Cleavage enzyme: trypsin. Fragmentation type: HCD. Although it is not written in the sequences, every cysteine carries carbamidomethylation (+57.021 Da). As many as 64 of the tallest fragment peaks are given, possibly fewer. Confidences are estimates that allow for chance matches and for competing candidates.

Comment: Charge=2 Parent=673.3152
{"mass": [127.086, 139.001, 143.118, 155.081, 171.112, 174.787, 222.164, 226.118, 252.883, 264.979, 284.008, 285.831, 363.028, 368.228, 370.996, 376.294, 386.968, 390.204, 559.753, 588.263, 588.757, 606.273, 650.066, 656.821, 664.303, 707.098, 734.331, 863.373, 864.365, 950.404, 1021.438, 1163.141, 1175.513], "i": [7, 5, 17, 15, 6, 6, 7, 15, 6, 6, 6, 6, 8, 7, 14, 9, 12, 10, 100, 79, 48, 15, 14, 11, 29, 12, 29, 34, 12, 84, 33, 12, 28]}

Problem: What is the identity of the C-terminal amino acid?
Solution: K, lysine.

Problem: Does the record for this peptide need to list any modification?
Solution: Nope.

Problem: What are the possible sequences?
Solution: GLGPASEQSENEK
Confidence: 0.99
Alternatives: -

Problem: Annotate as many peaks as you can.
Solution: 390.204 y3, 606.273 y5, 734.331 y6, 863.373 y7, 950.404 y8, 1021.438 y9, 559.753 y10(2+), 1175.513 y11, 588.263 y11(2+), 171.112 b2, 143.118 a2, 664.303 precursor-18(2+), 127.086 int(GP-28), 155.081 int(GP), 226.118 int(GPA)